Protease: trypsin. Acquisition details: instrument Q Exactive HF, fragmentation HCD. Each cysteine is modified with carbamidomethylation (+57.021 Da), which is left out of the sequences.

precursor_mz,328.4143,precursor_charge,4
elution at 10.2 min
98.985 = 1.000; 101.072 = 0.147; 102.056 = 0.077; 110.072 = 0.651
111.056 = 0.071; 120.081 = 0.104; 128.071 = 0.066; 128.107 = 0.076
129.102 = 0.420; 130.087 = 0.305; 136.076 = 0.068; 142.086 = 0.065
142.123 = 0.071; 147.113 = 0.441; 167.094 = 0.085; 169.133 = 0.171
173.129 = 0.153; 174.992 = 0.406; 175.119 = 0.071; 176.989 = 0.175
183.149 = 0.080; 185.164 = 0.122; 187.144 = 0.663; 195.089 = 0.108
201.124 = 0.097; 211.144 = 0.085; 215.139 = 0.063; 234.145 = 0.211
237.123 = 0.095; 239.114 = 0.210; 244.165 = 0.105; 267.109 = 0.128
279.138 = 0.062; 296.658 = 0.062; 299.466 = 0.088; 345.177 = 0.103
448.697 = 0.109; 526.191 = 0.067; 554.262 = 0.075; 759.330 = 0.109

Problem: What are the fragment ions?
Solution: 147.11 is y_1 +K, 234.15 is y_2 +S, 279.14 is y_5^2 +GHE, 759.33 is y_7 +SD, 448.70 is y_8^2 +H, 299.47 is y_8^3, 215.14 is b_2 +TI, 129.10 is y_1-18, 130.09 is y_1-17, 345.18 is y_3-18, 187.14 is a_2, 102.06 is E immonium, 110.07 is H immonium

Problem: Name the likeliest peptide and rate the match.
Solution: TIVTHSDGHESK
Match probability: 99%

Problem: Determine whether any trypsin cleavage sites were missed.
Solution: None were missed.

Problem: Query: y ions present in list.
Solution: y1, y2, y5, y7 and y8.